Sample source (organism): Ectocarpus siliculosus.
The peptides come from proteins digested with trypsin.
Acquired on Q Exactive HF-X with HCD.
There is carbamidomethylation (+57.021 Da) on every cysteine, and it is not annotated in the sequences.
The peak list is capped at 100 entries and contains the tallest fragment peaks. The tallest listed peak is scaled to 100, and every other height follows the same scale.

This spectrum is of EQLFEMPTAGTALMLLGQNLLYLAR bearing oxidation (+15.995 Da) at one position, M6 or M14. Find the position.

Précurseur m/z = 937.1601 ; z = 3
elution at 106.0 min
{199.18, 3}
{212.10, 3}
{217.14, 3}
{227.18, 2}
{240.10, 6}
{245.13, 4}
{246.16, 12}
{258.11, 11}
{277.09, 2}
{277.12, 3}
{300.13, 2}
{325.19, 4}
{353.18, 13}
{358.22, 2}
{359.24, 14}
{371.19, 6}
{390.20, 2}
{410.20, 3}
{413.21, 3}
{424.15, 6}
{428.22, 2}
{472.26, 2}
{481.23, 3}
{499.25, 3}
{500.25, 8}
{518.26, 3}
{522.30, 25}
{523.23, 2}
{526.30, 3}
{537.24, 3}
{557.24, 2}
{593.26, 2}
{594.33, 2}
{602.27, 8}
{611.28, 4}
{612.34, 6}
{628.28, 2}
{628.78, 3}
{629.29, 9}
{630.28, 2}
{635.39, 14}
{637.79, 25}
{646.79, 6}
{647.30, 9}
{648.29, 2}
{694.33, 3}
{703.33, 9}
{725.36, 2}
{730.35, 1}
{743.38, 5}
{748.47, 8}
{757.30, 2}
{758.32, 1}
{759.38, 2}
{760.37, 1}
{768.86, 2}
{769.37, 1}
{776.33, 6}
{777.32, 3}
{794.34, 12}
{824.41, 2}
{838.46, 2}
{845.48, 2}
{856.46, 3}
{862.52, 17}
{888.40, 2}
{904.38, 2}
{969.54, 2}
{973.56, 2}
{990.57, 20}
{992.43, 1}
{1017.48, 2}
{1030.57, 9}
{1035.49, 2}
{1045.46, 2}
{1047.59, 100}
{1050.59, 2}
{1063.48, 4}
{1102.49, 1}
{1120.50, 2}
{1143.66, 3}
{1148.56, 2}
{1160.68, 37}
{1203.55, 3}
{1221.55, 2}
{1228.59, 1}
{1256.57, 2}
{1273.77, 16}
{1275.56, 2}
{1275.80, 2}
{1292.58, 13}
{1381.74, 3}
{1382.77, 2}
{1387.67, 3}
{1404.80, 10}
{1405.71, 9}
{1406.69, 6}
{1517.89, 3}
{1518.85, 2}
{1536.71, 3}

The site of modification is M6; the peptide is EQLFEM[Oxidation]PTAGTALMLLGQNLLYLAR. Putting the modification on M6 matches b_6 at 794.34, b_12 at 1292.58 and y_12 at 1404.80; putting it on M14 does not.

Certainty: confident
Assignments: 1047.59: y_9; 1160.68: y_10; 522.30: y_4; 990.57: y_8; 862.52: y_7; 1273.77: y_11; 359.24: y_3; 635.39: y_5; 353.18: b_3-H2O; 1292.58: b_12; 794.34: b_6; 246.16: y_2; 258.11: b_2; 1404.80: y_12; 647.30: b_5; 629.29: b_5-H2O; 1030.57: y_9-NH3; 500.25: b_4-H2O; 748.47: y_6; 371.19: b_3; 240.10: b_2-H2O; 776.33: b_6-H2O; 424.15: FEM[Oxidation] internal; 1063.48: b_9; 245.13: LM internal; 537.24: LFEM[Oxidation] internal; 1143.66: y_10-NH3; 277.12: FE internal; 217.14: LM-CO internal; 1536.71: b_14; 1517.89: y_13; 499.25: PTAGTA internal; 777.32: b_6-NH3; 199.18: LL-CO internal; 413.21: LGQN internal; 518.26: b_4; 630.28: b_5-NH3; 277.09: EM[Oxidation] internal; 1275.56: b_12-NH3; 973.56: y_8-NH3; 1221.55: b_11; 1045.46: b_9-H2O; 390.20: LFE internal; 300.13: GQN internal; 358.22: LML internal; 1120.50: b_10; 227.18: LL internal; 428.22: PTAGT internal; 1102.49: b_10-H2O; 1228.59: b_12-CH4SO; 730.35: b_6-CH4SO